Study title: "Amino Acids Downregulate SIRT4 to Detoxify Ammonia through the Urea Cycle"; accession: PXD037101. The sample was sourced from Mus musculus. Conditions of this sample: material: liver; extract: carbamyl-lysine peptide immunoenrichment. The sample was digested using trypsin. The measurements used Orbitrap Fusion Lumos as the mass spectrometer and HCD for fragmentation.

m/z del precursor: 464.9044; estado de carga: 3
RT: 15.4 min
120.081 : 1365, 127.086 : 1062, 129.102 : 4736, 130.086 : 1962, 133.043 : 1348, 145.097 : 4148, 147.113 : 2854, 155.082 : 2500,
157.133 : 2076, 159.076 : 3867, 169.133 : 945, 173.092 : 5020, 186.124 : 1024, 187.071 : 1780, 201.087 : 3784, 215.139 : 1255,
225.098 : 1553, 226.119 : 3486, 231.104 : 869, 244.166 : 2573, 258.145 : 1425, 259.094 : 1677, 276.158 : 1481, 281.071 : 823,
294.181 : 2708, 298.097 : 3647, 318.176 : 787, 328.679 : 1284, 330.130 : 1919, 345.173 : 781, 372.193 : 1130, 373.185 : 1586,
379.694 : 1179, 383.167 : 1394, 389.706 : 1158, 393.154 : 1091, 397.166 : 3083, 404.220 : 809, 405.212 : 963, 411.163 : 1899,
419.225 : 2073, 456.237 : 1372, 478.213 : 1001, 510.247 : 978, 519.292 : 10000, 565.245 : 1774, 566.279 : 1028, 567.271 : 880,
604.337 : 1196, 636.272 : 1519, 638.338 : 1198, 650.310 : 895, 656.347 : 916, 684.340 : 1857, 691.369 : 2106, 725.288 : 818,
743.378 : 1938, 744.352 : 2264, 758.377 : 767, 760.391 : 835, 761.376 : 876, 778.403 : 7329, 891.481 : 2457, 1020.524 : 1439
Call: ATAEEISSK[Carbamidomethyl]TGNK
Certainty: 0.90
Chemical formula: C56H97N17O24 | Error: +1.5 ppm | Cleavages seen: 9 of 12 | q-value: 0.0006 | From protein: 2,4-dienoyl-CoA reductase [(3E)-enoyl-CoA-producing], mitochondrial (Decr1, Q9CQ62) | Observed mass: 1391.691 Da | Order taken from the database: A1-T2, A3-E4, G11-N12
Interpreted peaks: y1-H2O 129.102, y1-NH3 130.086, a2 145.097, y1 147.113, b2-H2O 155.082, b2 173.092, b3-H2O 226.119, y3 318.176, int(AEE) 330.130, y7(2+) 389.706, y4 419.225, y10-H2O(2+) 566.279, y5 604.337, y6 691.369, y7-H2O 760.391, y7-NH3 761.376, y7 778.403, y8 891.481, y9 1020.524